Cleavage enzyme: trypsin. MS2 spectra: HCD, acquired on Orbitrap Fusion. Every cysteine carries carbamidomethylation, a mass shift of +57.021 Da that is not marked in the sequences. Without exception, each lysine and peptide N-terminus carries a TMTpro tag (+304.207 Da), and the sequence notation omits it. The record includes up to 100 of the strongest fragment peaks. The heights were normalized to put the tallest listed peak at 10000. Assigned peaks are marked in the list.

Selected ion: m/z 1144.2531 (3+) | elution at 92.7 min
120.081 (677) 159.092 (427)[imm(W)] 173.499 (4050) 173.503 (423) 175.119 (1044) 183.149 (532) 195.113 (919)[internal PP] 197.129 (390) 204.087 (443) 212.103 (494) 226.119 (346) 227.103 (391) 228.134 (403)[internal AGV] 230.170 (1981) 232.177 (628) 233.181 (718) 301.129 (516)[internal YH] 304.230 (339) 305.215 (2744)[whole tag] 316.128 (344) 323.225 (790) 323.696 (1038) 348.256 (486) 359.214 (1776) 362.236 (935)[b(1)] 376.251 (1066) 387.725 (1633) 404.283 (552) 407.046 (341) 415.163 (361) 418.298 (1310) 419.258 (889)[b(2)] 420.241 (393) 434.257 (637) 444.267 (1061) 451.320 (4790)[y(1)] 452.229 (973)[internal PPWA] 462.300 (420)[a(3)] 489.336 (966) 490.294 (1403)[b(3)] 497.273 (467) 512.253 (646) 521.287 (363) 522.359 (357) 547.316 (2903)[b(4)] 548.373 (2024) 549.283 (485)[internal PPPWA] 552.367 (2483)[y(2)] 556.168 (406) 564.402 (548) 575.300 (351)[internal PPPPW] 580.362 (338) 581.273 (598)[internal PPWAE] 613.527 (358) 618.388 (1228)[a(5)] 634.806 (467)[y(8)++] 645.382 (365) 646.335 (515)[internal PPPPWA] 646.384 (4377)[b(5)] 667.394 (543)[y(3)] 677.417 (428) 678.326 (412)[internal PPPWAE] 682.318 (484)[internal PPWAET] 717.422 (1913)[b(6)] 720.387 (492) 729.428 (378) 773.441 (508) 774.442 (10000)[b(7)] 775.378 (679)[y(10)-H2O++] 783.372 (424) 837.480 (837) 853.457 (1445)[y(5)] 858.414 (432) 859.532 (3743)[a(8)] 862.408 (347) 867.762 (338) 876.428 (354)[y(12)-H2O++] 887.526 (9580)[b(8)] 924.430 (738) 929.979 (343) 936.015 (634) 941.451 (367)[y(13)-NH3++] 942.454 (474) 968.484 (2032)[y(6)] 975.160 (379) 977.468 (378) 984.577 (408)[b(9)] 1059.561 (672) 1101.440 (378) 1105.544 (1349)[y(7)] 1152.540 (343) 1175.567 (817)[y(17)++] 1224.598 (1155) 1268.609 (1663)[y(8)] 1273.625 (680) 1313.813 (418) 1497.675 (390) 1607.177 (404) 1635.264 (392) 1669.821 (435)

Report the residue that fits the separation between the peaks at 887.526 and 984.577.
It works out to 97.051, which fits proline (P) (residue mass 97.053).

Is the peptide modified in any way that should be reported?
No modifications to list.

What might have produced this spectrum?
#1 GGAGVAGLPPPPWAETTWIYHDGEDTK	very high

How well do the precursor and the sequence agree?
The error is -3.4 ppm, given a calculated m/z of 1144.2570.

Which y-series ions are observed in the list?
y1, y2, y3, y5, y6, y7, y8 and y17.

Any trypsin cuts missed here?
The peptide contains none.